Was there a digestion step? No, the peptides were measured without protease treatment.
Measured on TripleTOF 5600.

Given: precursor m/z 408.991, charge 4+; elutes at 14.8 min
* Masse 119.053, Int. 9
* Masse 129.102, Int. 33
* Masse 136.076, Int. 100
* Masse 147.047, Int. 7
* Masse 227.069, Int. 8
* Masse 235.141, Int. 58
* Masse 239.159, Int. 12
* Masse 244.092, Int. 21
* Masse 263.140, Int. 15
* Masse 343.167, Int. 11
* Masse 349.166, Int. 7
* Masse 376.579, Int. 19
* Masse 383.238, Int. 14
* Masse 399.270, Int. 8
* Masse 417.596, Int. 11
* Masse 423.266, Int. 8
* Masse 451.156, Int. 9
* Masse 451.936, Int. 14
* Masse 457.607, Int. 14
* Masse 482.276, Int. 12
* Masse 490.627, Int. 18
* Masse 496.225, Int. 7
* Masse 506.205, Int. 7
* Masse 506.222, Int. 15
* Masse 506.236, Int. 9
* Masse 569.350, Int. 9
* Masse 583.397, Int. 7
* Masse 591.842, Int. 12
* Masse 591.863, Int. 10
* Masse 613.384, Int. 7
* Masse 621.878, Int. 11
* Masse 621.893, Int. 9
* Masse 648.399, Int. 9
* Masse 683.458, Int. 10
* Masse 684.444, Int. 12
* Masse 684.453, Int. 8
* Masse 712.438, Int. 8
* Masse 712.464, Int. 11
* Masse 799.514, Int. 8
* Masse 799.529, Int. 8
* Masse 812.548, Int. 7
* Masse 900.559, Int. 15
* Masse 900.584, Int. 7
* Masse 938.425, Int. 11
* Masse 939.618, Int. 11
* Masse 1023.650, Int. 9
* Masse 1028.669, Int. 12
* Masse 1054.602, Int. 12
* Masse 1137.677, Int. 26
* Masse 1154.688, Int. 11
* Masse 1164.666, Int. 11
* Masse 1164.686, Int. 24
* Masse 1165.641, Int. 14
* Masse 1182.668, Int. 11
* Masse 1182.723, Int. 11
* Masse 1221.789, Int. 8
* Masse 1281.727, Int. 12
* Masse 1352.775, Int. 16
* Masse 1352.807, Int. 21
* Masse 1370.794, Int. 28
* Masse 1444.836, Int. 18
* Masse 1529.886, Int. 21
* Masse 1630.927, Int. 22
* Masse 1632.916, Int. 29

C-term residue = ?
Residue: glycine (G).

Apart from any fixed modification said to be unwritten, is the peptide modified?
No, none to report.

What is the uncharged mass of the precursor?
1631.935 Da, the result of (m/z minus 1.00728) times 4.

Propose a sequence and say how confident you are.
YVQDVKTGKVRAVIG
Confidence in the match: 99%

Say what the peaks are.
Y immonium 136.076; a2 235.141; b2 263.140; y11^3 376.579; y13^3 457.607; b13^3 482.276; y14^3 490.627; b4 506.222; y12^2 621.878; y8 799.514; y9 900.559; y10 1028.669; y13-18 1352.807; y13 1370.794; b13 1444.836

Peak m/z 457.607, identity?
You are looking at y13^3 at m/z 457.607, which corresponds to the last 13 residues (QDVKTGKVRAVIG), charge 3+.

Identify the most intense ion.
Ion Y immonium is the peak at m/z 136.076: the immonium ion of tyrosine.

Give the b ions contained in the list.
b2, b4 and b13.